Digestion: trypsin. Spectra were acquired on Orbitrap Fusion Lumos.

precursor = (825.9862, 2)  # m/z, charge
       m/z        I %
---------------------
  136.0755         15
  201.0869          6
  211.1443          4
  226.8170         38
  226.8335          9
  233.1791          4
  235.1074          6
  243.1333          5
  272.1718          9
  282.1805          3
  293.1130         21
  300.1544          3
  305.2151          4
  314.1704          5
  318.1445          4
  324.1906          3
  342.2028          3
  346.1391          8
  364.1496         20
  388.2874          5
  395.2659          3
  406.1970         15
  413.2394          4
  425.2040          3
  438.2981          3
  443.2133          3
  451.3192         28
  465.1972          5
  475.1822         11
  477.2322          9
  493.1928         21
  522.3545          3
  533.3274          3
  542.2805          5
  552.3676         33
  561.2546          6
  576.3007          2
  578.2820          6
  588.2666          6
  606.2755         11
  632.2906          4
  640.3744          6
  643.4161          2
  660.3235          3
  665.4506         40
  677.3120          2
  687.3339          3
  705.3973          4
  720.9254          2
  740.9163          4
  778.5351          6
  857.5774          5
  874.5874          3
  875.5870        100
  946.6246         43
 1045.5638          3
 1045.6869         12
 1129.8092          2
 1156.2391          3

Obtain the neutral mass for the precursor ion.
1649.958 Da = 2 × (m/z − 1.00728).

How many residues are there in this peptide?
Length: 12 residues.

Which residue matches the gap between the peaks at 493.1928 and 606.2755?
The gap equals 113.0827 and corresponds to leucine or isoleucine (L/I), which has a residue mass of 113.0841.

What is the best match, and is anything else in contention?
EAYELVAPILTK[+304.2071]
Certainty: firm, 99%
Next best: nothing close

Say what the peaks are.
875.5870 = y5, 946.6246 = y6, 665.4506 = y3, 552.3676 = y2, 451.3192 = y1, 293.1130 = YE internal, 493.1928 = b4, 364.1496 = b3, 136.0755 = immonium Y, 406.1970 = YEL internal, 1045.6869 = y7, 475.1822 = b4-H2O, 606.2755 = b5, 477.2322 = AYEL internal, 346.1391 = b3-H2O, 201.0869 = b2, 778.5351 = y4, 578.2820 = a5, 235.1074 = AY internal, 588.2666 = b5-H2O, 857.5774 = y5-H2O, 465.1972 = a4, 243.1333 = EL internal, 413.2394 = ELVA internal, 211.1443 = PI internal, 305.2151 = intact tag, 282.1805 = API internal, 342.2028 = ELV internal, 395.2659 = APIL internal, 324.1906 = ELV-H2O internal, 687.3339 = b6-H2O